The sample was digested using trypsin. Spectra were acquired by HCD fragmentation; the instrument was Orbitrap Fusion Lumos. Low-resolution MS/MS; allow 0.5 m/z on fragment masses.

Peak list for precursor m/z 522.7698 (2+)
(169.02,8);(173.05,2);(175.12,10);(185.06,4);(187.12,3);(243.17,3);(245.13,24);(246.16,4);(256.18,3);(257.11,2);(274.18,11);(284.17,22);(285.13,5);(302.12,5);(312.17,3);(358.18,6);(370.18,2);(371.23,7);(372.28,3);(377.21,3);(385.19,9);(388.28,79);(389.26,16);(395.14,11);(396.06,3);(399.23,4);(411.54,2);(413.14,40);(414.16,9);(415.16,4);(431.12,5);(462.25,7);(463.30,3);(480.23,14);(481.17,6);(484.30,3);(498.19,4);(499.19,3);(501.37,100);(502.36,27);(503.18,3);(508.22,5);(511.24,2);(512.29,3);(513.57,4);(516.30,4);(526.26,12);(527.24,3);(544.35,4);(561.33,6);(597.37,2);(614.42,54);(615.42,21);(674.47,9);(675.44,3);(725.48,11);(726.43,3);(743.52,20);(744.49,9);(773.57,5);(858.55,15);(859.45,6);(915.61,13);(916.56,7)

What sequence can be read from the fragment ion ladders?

The neutral mass is 1043.525 Da for the 2+ precursor at m/z 522.7698.

For the y series, read from the C-terminus and start from water plus a proton (19.018):
y1 175.12: +156.10 = R
y3 388.28: +213.16 = possibly G + R, or N + V (order not shown)
y4 501.37: +113.09 = L/I
y5 614.42: +113.05 = L/I
y6 743.52: +129.10 = E
y7 858.55: +115.03 = D
y8 915.61: +57.06 = G
Step from the last y ion to MH+: 128.92 = E

b series (read from the N-terminus; start 1.007, a proton):
b ion 187.12: +186.11 = possibly W, or A + D, or E + G, or S + V (order not shown)
b ion 302.12: +115.00 = D
b ion 431.12: +129.00 = E
b ion 544.35: +113.23 = L/I

Putting the steps together: EGDELL[213.16]R. This is not a full sequence. Mass does not tell L from I, so L stands for either.

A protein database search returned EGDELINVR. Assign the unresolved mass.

213.16 Da is NV, whose residues add up to 213.111.
Total: 1043.525 Da calculated, 1043.525 Da from the precursor.

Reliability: 99%
Fragment ions: 501.37 -> y_4, 388.28 -> y_3, 614.42 -> y_5, 413.14 -> b_4-H2O, 502.36 -> y_4 isotope, 284.17 -> b_3-H2O, 615.42 -> y_5 isotope, 743.52 -> y_6, 389.26 -> y_3 isotope, 858.55 -> y_7, 915.61 -> y_8, 526.26 -> b_5-H2O, 725.48 -> y_6-H2O, 274.18 -> a_3 or y_2, 175.12 -> y_1, 744.49 -> y_6 isotope, 414.16 -> b_4-H2O isotope, 169.02 -> b_2-H2O, 916.56 -> y_8 isotope, 371.23 -> y_3-NH3, 859.45 -> y_7 isotope, 431.12 -> b_4, 302.12 -> b_3, 544.35 -> b_5, 516.30 -> a_5, 484.30 -> y_4-NH3, 187.12 -> b_2, 527.24 -> b_5-H2O isotope, 256.18 -> y_2-H2O